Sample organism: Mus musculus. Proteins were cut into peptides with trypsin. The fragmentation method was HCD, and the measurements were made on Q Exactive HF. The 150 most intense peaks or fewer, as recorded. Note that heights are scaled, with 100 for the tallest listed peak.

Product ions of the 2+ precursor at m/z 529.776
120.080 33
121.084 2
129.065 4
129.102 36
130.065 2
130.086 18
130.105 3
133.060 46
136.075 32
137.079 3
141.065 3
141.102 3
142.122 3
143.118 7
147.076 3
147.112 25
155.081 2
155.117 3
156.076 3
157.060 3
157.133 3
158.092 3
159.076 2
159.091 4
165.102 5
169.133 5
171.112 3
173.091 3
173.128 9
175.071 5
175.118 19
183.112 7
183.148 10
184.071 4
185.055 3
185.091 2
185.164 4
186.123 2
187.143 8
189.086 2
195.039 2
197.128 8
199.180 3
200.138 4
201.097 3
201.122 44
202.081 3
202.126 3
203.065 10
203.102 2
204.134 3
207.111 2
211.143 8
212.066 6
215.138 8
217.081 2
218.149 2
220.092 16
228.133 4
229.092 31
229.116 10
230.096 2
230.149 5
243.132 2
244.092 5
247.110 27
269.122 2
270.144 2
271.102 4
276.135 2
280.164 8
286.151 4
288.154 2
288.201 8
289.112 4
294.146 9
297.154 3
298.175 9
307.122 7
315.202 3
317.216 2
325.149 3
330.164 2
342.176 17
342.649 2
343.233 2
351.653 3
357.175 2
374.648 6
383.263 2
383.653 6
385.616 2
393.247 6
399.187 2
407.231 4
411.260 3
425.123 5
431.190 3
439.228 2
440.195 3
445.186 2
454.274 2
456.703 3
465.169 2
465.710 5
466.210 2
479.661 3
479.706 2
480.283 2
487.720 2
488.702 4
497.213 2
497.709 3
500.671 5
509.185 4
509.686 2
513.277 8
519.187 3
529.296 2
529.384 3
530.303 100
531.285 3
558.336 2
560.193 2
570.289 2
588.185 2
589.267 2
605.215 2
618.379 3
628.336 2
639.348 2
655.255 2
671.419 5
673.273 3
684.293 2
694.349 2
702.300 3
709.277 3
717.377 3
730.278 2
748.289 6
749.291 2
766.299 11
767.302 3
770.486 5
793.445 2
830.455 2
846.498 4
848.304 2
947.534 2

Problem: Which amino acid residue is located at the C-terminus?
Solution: Asparagine (N).

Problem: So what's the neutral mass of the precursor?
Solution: Neutral mass = 2 × (m/z − 1.00728) = 1057.537 Da.

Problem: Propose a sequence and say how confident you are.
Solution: NNLPISISSN
How sure: 0.99

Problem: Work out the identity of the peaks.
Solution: 133.060 y1, 201.097 a2, 202.081 y2-H2O, 203.065 y2-NH3, 212.066 b2-NH3, 220.092 y2, 229.092 b2, 230.096 b2 M+1, 270.144 int(SIS-H2O), 280.164 int(PIS-H2O), 288.154 int(SIS), 289.112 y3-H2O, 298.175 int(PIS), 307.122 y3, 325.149 b3-NH3, 342.176 b3, 411.260 int(LPIS), 439.228 b4, 639.348 b6, 717.377 y7, 830.455 y8